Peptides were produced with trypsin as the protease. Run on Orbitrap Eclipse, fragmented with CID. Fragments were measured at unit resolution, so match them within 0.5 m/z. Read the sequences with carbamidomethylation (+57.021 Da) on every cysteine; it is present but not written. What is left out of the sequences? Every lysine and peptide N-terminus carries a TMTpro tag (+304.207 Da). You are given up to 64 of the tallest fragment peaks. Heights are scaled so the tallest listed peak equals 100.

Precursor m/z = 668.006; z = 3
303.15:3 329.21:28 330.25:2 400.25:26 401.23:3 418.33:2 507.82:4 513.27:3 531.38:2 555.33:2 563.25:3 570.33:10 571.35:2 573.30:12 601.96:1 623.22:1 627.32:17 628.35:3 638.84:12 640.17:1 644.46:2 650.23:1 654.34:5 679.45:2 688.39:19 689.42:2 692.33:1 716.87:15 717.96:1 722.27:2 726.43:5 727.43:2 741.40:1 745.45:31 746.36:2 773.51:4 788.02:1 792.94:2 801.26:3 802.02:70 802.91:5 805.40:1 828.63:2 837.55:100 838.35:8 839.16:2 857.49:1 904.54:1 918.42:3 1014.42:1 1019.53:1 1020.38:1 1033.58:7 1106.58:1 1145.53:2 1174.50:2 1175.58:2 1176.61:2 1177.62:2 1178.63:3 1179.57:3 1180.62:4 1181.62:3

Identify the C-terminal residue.
R = arginine.

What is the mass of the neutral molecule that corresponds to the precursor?
2000.996 Da, from (m/z − 1.00728) × 3.

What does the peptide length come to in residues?
Residue count: 17.

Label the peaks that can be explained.
y3 (329.21), y4 (400.25), y4 isotope (401.23), y5 (513.27), y6 (570.33), y6 isotope (571.35), b8++ (573.30), y7 (627.32), y7 isotope (628.35), b9++ (638.84), b3 (654.34), b10++ (688.39), b11++ (716.87), y8 (726.43), y8 isotope (727.43), b12++ (745.45), b13++ (802.02), b14++ (837.55), y9 (857.49), b8 (1145.53)

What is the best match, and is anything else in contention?
1. SYVSSGEMMVGGLAPGR, confident

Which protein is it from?
Glial fibrillary acidic protein (GFAP, P14136), residues 13 to 29.

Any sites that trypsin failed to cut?
The peptide contains none.